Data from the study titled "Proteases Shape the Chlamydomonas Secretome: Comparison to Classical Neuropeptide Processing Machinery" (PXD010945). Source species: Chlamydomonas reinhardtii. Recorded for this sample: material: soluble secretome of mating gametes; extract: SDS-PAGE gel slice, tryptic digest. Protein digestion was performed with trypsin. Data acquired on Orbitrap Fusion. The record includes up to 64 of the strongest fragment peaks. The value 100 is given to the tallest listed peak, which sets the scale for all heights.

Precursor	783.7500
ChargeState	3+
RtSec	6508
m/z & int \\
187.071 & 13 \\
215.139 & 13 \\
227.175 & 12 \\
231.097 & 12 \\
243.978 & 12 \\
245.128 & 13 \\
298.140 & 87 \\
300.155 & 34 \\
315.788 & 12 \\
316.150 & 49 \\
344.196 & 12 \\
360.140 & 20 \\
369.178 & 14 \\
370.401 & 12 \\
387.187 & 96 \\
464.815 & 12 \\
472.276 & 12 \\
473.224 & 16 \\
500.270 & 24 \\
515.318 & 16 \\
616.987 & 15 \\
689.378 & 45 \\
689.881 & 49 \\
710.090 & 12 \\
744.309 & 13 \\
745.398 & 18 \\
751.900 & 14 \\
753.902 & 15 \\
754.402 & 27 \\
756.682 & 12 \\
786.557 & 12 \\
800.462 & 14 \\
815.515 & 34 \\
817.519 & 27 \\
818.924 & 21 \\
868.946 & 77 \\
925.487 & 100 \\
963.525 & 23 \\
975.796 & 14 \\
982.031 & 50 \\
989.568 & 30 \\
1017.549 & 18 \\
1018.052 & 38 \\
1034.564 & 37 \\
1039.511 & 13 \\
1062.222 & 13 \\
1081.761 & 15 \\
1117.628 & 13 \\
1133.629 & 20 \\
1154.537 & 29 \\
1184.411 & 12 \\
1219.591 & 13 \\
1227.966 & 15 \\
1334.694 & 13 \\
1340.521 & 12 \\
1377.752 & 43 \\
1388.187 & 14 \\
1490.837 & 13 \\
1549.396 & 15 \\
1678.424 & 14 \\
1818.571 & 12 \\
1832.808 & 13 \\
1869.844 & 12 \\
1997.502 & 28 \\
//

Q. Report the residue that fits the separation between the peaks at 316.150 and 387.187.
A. The two peaks differ by 71.037; this matches alanine (A), residue mass 71.037.

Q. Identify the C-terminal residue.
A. Lysine (K)

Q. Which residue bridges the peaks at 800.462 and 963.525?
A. Peak-to-peak difference 163.063; matches tyrosine (Y), residue mass 163.063.

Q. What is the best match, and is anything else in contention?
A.
#1 DSLAIITEEPFVAYERPALSK [0.99]

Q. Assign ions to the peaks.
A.
* 515.318 = y5
* 800.462 = y7
* 963.525 = y8
* 1034.564 = y9
* 1133.629 = y10
* 1377.752 = y12
* 689.378 = y12^2+
* 753.902 = y13^2+
* 868.946 = y15^2+
* 925.487 = y16^2+
* 982.031 = y17^2+
* 1017.549 = y18^2+
* 316.150 = b3
* 387.187 = b4
* 500.270 = b5
* 298.140 = b3-H2O
* 369.178 = b4-H2O
* 472.276 = a5
* 215.139 = internal-IT
* 227.175 = internal-II
* 231.097 = internal-TE
* 245.128 = internal-PF
* 344.196 = internal-PFV
* 360.140 = internal-TEE
* 473.224 = internal-ITEE
* 689.881 = y12^2+ isotope
* 754.402 = y13^2+ isotope
* 1018.052 = y18^2+ isotope

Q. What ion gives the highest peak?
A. What appears at m/z 925.487 is y16^2+, namely the last 16 residues (ITEEPFVAYERPALSK), charge 2+.